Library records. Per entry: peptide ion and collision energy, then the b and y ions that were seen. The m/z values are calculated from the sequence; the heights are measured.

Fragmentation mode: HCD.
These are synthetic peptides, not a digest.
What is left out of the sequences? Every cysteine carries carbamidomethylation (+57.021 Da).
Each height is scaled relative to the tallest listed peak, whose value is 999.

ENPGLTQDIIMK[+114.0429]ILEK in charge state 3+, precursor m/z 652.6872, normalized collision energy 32
-----
147.11;240 (y1)
244.09;370 (b2)
276.16;190 (y2)
389.24;230 (y3)
494.80;110 (y7 2+)
502.32;210 (y4)
612.30;589 (b6)
723.41;170 (y11 2+)
744.46;400 (y5)
808.46;80 (y13 2+)
856.98;999 (y14 2+)
875.50;969 (y6)
988.59;649 (y7)
1101.67;210 (y8)
1216.70;230 (y9)
1344.76;100 (y10)
1445.80;90 (y11)
-----

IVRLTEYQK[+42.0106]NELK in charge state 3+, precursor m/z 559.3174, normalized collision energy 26
-----
147.11;320 (y1)
213.16;330 (b2)
260.20;170 (y2)
337.20;60 (y5 2+)
356.72;110 (b6 2+)
401.23;60 (y6 2+)
438.25;60 (b7 2+)
482.76;330 (y7 2+)
503.28;470 (y4)
583.39;170 (b5)
587.33;50 (b9 2+)
673.39;979 (y5)
708.88;150 (b11 2+)
712.44;999 (b6)
732.40;350 (y11 2+)
781.93;350 (y12 2+)
801.45;519 (y6)
875.50;350 (b7)
964.51;200 (y7)
1003.56;170 (b8)
-----

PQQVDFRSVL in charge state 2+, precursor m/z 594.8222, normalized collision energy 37
-----
132.10;50 (y1)
226.12;629 (b2)
231.17;10 (y2)
354.18;200 (b3)
436.22;30 (b7 2+)
474.30;70 (y4)
479.74;30 (b8 2+)
529.27;40 (b9 2+)
568.27;30 (b5)
621.37;999 (y5)
715.34;10 (b6)
736.40;360 (y6)
835.47;350 (y7)
958.47;10 (b8)
963.53;719 (y8)
1057.54;30 (b9)
1091.58;240 (y9)
-----

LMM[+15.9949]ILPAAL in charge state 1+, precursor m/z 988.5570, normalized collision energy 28
-----
203.14;20 (y2)
245.13;30 (b2)
274.18;10 (y3)
371.23;669 (y4)
392.17;619 (b3)
484.31;250 (y5)
505.25;999 (b4)
618.34;320 (b5)
715.39;20 (b6)
786.43;50 (b7)
857.46;140 (b8)
-----

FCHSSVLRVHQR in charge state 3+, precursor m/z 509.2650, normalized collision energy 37
-----
175.12;280 (y1)
303.18;50 (y2)
308.11;50 (b2)
348.21;10 (y5 2+)
404.75;20 (y6 2+)
440.24;70 (y3)
445.17;30 (b3)
497.80;220 (y8 2+)
539.30;100 (y4)
541.31;999 (y9 2+)
609.84;919 (y10 2+)
689.86;290 (y11 2+)
-----

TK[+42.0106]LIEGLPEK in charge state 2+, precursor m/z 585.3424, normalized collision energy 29
-----
147.11;50 (y1)
272.16;779 (b2)
276.16;30 (y2)
373.21;629 (y3)
385.24;410 (b3)
486.29;40 (y4)
498.33;80 (b4)
534.82;90 (y9 2+)
543.31;200 (y5)
627.37;20 (b5)
672.36;310 (y6)
684.39;40 (b6)
785.44;539 (y7)
797.48;30 (b7)
898.52;999 (y8)
1068.63;30 (y9)
-----

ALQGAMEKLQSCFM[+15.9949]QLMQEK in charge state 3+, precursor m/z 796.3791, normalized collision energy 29
-----
147.11;290 (y1)
185.13;480 (b2)
276.16;200 (y2)
313.19;240 (b3)
370.21;100 (b4)
404.21;270 (y3)
441.25;120 (b5)
462.22;60 (y7 2+)
535.25;490 (y4)
535.75;70 (y8 2+)
615.77;50 (y9 2+)
648.34;200 (y5)
701.33;110 (b7)
776.40;330 (y6)
843.90;160 (y13 2+)
870.40;70 (b15 2+)
908.43;220 (y14 2+)
923.43;260 (y7)
942.51;300 (b9)
973.95;350 (y15 2+)
1009.46;170 (y16 2+)
1037.98;999 (y17 2+)
1070.50;290 (y8)
1102.00;220 (y18 2+)
1230.53;120 (y9)
1317.56;280 (y10)
1445.62;130 (y11)
1558.71;70 (y12)
-----